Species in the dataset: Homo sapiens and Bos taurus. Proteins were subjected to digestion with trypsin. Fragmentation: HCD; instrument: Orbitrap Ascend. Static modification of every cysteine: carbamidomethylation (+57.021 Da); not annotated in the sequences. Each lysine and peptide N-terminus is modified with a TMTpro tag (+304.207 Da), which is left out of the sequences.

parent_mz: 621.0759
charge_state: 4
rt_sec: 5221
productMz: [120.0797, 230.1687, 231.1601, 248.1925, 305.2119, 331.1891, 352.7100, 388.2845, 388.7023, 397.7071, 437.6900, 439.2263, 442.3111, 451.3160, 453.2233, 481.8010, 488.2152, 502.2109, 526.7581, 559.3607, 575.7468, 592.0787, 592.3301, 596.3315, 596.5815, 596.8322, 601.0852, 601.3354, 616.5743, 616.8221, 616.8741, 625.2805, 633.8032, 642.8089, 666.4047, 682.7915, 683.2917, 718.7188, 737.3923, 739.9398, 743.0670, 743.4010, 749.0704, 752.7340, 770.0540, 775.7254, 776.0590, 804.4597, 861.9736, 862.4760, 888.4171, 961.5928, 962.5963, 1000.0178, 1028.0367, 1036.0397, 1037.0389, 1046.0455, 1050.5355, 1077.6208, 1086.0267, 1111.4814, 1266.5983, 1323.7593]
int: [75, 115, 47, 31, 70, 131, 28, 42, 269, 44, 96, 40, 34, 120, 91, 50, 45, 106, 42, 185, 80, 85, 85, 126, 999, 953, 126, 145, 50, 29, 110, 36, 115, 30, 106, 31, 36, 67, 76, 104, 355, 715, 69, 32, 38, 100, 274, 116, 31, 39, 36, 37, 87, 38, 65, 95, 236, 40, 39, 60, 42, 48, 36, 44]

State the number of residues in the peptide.
The peptide has 12 residues.

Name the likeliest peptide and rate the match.
RMS(+79.97)DEFVDSFKK
Confidence in the match: 99%

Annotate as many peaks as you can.
y1 451.3160
y2++ 442.3111
y4++ 559.3607
y5++ 616.8741
y6++ 666.4047
y7++ 739.9398
y8++ 804.4597
y9++ 861.9736
b1++ 231.1601
b4++ 437.6900
b5++ 502.2109
b6++ 575.7468
b7++ 625.2805
b8++ 682.7915
b3-H3PO4++ 331.1891
b4-H3PO4++ 388.7023
b5-H3PO4++ 453.2233
b6-H3PO4++ 526.7581
b8-H3PO4 1266.5983
b8-H3PO4++ 633.8032
precursor-H3PO4++++ 596.5815
precursor-H2O++++ 616.5743
precursor-NH3++++ 616.8221
imm(F) 120.0797
tag ion 305.2119
precursor-H3PO4++++ M+1 596.8322
b8++ M+1 683.2917
y9++ M+1 862.4760

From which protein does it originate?
Bcl2-associated agonist of cell death (BAD, Q92934, Homo sapiens), residues 116 to 127.

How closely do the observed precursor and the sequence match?
m/z (calc) = 621.0812; error = -8.5 ppm.